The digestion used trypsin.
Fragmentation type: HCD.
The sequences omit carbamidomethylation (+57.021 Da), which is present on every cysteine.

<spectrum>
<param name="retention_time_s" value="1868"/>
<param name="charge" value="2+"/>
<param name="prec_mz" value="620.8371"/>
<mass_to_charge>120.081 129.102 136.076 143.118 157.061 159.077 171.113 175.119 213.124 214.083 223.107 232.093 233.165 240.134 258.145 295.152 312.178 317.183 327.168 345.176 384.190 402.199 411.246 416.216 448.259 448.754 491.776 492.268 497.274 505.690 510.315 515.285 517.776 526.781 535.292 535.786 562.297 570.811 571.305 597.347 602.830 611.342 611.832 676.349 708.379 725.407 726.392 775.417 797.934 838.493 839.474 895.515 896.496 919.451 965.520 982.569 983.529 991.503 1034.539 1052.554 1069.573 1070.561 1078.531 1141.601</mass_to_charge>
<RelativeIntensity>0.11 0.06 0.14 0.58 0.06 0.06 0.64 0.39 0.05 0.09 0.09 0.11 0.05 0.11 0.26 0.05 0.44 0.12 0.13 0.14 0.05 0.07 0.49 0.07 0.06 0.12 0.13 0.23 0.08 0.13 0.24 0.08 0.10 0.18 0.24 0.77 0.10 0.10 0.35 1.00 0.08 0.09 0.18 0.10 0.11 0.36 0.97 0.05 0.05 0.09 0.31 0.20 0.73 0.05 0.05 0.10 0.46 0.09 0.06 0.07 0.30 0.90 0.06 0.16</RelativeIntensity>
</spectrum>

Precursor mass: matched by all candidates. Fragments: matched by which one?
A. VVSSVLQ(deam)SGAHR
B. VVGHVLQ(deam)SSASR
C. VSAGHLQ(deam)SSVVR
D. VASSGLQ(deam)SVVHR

D
Count the b and y ions that match: 4 for A, 3 for B, 7 for C and 20 for D.

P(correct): 99%
Interpreted peaks: a2 at 143.118, int(AS) at 159.077, b2 at 171.113, y1 at 175.119, int(SSG-H2O) at 214.083, int(SSG) at 232.093, b3-H2O at 240.134, b3 at 258.145, y2-NH3 at 295.152, y2 at 312.178, a4 at 317.183, b4-H2O at 327.168, b4 at 345.176, b5-H2O at 384.190, b5 at 402.199, y3 at 411.246, y8²⁺ at 448.754, y9²⁺ at 492.268, b6-H2O at 497.274, y4 at 510.315, b6 at 515.285, y10-H2O²⁺ at 526.781, y10²⁺ at 535.786, y11-H2O²⁺ at 562.297, y11²⁺ at 571.305, y5 at 597.347, prec-H2O²⁺ at 611.832, y6-H2O at 708.379, y6 at 726.392, y7 at 839.474, y8 at 896.496, y9-H2O at 965.520, y9 at 983.529, y10-H2O at 1052.554, y10 at 1070.561, y11 at 1141.601